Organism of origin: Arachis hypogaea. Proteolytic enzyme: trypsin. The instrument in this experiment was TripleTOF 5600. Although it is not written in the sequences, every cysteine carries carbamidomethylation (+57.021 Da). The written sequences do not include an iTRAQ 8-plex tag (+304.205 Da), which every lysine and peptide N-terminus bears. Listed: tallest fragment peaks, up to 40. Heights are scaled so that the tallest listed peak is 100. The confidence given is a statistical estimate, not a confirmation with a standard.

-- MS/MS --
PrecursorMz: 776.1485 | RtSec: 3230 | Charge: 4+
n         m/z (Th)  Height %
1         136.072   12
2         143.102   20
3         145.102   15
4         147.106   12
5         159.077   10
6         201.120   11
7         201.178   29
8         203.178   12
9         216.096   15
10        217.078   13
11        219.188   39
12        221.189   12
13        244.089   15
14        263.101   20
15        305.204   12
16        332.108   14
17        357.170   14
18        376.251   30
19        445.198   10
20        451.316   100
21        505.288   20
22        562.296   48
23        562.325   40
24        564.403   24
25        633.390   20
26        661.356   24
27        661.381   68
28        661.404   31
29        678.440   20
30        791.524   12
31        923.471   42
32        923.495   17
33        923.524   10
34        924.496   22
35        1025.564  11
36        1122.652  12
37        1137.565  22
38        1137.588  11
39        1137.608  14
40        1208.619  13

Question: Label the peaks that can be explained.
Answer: {"internal NT": 216.096, "internal FD": 263.101, "internal SED": 332.108, "b1": 376.251, "y1": 451.316, "b2": 505.288, "b3": 562.325, "y2": 564.403, "b4": 661.381, "y3": 678.440, "y4": 791.524, "b6": 923.471, "y7": 1122.652, "b8": 1137.565, "b9": 1208.619}

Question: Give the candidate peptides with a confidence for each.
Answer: AEGVFDVDANTSIDQLSEDLNIK
How sure: very strong

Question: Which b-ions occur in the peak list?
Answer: b1, b2, b3, b4, b6, b8 and b9.

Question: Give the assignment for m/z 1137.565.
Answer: What appears at m/z 1137.565 is b8, namely the first 8 residues (AEGVFDVD), charge 1+.

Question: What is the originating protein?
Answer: Uncharacterized protein (Ahy_B07g088762, A0A444YFE5), residues 727 to 749 (other genes whose proteins hold it: 2).